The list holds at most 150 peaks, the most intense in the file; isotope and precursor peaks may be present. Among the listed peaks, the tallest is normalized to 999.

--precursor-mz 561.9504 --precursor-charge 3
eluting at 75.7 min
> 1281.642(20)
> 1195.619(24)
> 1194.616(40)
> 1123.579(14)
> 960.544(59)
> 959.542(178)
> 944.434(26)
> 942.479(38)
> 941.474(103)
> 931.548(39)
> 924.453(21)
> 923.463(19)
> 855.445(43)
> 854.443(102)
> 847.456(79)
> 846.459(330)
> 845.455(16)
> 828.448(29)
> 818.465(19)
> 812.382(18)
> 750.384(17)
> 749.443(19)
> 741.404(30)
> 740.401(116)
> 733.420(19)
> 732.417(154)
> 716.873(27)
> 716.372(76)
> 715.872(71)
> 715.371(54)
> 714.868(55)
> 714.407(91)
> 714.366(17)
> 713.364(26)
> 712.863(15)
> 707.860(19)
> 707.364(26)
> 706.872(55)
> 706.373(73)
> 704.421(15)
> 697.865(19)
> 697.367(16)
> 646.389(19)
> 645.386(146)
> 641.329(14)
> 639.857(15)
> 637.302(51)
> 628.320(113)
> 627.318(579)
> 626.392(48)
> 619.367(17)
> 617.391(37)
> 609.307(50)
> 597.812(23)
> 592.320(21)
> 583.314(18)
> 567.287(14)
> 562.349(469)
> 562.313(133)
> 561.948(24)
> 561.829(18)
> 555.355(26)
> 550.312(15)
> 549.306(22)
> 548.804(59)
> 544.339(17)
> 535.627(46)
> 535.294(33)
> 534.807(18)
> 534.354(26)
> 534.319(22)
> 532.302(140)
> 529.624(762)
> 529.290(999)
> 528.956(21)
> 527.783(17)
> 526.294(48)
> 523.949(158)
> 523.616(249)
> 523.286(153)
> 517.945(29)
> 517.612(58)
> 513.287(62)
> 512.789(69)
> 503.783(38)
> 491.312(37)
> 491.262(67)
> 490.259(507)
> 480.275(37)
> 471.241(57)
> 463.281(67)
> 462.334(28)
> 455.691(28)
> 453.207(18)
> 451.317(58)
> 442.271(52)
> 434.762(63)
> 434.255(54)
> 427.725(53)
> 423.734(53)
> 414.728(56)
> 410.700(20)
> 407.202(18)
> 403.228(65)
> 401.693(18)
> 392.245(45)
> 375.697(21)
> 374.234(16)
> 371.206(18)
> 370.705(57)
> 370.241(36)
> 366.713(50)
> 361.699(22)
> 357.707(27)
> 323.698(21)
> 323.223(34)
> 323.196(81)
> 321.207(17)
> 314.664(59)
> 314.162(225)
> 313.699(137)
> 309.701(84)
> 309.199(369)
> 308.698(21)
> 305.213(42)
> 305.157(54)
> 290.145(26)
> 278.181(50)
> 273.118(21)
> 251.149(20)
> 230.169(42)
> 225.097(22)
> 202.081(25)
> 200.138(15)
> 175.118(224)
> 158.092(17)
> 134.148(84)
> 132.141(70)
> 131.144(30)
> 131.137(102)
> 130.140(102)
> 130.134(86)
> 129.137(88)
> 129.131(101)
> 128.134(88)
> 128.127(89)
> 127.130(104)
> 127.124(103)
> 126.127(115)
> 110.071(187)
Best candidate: [TMTpro]-SAS[Phospho]LSNLHSLDR - 0.99
PTMs: a TMTpro tag on the N-terminus and phosphorylation on S3 | Molecular formula: C61[13C]7H116N19[15N]2O26P | Monoisotopic mass: 1682.8314 Da | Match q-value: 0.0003
Peak labels: 110.071 Imm-H; 126.127 tag reporter; 127.124 tag reporter; 127.130 tag reporter; 128.127 tag reporter; 128.134 tag reporter; 129.131 tag reporter; 129.137 tag reporter; 130.134 tag reporter; 130.140 tag reporter; 131.137 tag reporter; 131.144 tag reporter; 132.141 tag reporter; 134.148 tag reporter; 158.092 y1-17; 175.118 y1; 202.081 int SN; 225.097 int HS; 251.149 int LH; 273.118 y2-17; 290.145 y2; 305.157 y5-18^2+; 305.213 intact tag; 314.162 y5^2+; 314.664 y5^2+ isotope; 361.699 y6-18^2+; 370.705 y6^2+; 371.206 y6^2+ isotope; 392.245 b1; 403.228 y3; 427.725 y7^2+; 453.207 int HSLD; 463.281 b2; 471.241 y8^2+; 490.259 y4; 491.262 y4 isotope; 527.783 y9^2+; 529.290 parent-98^3+; 529.624 parent-98^3+ isotope; 532.302 b3-98; 548.804 b8-98^2+; 549.306 b8-98^2+ isotope; 561.948 parent^3+; 592.320 b9-98^2+; 597.812 y11-98^2+; 609.307 y5-18; 627.318 y5; 628.320 y5 isotope; 645.386 b4-98; 646.389 b4-98 isotope; 706.373 b11-98^2+; 706.872 b11-98^2+ isotope; 732.417 b5-98; 733.420 b5-98 isotope; 740.401 y6; 741.404 y6 isotope; 812.382 b5-18; 846.459 b6-98; 847.456 b6-98 isotope; 854.443 y7; 855.445 y7 isotope; 923.463 y8-18; 924.453 y8-17; 941.474 y8; 942.479 y8 isotope; 944.434 b6; 959.542 b7-98; 960.544 b7-98 isotope; 1123.579 y10-98; 1194.616 y11-98; 1195.619 y11-98 isotope

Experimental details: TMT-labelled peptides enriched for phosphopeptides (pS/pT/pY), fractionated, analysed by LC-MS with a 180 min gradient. Sample details: fraction: 1. For digestion, trypsin was used. The spectra were recorded with HCD fragmentation.